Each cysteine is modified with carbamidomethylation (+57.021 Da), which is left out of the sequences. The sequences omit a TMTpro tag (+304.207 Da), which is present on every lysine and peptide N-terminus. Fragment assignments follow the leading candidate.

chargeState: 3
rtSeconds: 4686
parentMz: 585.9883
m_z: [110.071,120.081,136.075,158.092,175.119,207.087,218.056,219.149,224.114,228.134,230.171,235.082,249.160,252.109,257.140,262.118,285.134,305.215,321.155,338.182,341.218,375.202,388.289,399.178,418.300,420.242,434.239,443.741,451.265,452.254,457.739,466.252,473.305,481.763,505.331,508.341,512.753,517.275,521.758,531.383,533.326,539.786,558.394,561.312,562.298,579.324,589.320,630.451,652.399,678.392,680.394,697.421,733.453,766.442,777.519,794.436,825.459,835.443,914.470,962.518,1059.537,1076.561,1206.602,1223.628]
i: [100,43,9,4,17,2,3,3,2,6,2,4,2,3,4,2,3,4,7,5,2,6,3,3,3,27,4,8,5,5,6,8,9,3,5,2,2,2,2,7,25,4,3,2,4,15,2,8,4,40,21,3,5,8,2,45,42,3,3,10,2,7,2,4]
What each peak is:
mz,ion
175.119,y1
338.182,y2
451.265,y3
579.324,y4
678.392,y5
825.459,y6
962.518,y7
481.763,y7++
1076.561,y8
1223.628,y9
420.242,b1
533.326,b2
680.394,b3
794.436,b4
466.252,b5++
539.786,b6++
589.320,b7++
158.092,y1-NH3
321.155,y2-NH3
434.239,y3-NH3
561.312,y4-H2O
562.298,y4-NH3
1059.537,y8-NH3
1206.602,y9-NH3
914.470,b5-NH3
457.739,b5-NH3++
505.331,a2
652.399,a3
766.442,a4
224.114,internal NH-CO
228.134,internal VQ
252.109,internal NH
257.140,internal HF-CO
262.118,internal FN
285.134,internal HF
341.218,internal VQL
375.202,internal IFN
399.178,internal FNH
110.071,Imm-H
120.081,Imm-F
136.075,Imm-Y
305.215,whole tag
Proposed peptide: DIFNHFVQLYR
Estimated confidence: almost certain
Modifications: only the fixed ones
Bonds covered: 10 of 10
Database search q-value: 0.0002
Order not shown by the fragments: none

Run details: The sample is from Homo sapiens. Sample details: material: cells. Digested with trypsin. Fragmentation mode: HCD.